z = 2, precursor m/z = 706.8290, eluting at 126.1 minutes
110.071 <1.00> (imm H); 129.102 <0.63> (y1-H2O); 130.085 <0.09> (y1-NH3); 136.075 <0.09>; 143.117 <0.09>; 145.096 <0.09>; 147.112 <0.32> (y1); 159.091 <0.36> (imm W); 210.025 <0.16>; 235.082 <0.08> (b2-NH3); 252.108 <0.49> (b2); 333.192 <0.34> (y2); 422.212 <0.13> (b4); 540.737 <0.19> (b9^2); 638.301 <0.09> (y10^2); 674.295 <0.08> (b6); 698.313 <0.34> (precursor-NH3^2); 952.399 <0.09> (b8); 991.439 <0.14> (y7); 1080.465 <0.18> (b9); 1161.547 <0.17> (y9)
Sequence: HNGLHDFMQWK (almost certain)
Modifications: none
Formula: C64H89N19O16S
Precursor error: -1.5 ppm
Explained intensity: 92%
From protein: Queuine tRNA-ribosyltransferase (tgt, Q88PL7)
Location: 73-83
Residues whose order the peaks leave open: G3-L4, H5-D6, F7-M8

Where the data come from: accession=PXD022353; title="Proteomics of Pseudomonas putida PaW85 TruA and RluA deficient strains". The sample is from Pseudomonas putida KT2440. Experimental condition: strain: PaW85 (KT2440 isogenic); material: whole cells; genotype: rluA deletion; medium: M9 glucose + casamino acids; time: mid-log phase. Enzyme used for proteolysis: trypsin. Mass spectrometer used: LTQ Orbitrap XL.